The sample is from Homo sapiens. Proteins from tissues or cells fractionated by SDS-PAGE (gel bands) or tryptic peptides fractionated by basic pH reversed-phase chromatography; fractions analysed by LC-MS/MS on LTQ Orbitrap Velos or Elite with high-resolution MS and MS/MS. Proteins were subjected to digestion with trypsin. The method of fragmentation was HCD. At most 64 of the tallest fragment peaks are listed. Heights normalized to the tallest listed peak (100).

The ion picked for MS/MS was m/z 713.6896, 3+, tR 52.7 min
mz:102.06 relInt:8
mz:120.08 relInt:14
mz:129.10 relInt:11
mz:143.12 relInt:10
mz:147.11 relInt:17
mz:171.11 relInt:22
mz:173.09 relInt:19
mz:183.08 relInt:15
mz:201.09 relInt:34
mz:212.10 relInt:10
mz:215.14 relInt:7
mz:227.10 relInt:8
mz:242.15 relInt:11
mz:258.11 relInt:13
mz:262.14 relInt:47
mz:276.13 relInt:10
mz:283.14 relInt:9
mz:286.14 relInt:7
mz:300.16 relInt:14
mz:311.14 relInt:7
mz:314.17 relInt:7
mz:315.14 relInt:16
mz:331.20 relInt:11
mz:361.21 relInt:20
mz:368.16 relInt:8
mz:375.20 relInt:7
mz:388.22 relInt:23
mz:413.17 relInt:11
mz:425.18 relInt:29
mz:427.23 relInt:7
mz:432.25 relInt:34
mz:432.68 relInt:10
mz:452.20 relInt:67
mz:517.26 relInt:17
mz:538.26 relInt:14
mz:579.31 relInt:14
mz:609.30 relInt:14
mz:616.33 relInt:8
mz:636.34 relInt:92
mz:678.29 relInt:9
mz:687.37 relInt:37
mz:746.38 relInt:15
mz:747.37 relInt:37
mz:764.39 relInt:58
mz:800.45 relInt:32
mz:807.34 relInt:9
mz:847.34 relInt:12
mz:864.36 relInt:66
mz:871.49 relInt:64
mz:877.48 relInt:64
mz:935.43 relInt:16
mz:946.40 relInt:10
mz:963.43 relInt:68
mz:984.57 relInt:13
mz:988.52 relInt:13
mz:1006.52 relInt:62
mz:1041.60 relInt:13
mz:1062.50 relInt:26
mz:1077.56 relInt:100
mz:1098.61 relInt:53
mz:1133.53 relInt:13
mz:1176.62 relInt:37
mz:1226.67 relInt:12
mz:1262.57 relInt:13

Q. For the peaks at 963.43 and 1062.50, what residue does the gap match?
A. The spacing comes out at 99.07. That corresponds to valine (V), residue mass 99.07.

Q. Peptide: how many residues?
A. A total of 19 residues.

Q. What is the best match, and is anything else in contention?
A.
* [Carbamyl]-DRHPEEGVVAELQGFAVDK (99%)

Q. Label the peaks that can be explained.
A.
1077.56,y10
636.34,y6
963.43,b8
452.20,b3
864.36,b7
877.48,y8
1006.52,y9
764.39,y7
262.14,y2
1176.62,y11
747.37,y7-NH3
201.09,internal-AE
432.25,y4
1062.50,b9
171.11,internal-VA
361.21,y3
173.09,internal-AE-CO
147.11,y1
935.43,a8
315.14,b2
746.38,y7-H2O
183.08,internal-AE-H2O
579.31,y5
300.16,internal-VAE
120.08,immonium F
1133.53,b10
1262.57,b11
847.34,b7-NH3
413.17,internal-PEEG
242.15,internal-LQ
129.10,y1-H2O
143.12,internal-VA-CO
946.40,b8-NH3
276.13,internal-GFA
432.68,b7 2+
807.34,b6
678.29,b5
227.10,internal-PE
102.06,immonium E
314.17,internal-AEL
286.14,internal-EGV
375.20,internal-GFAV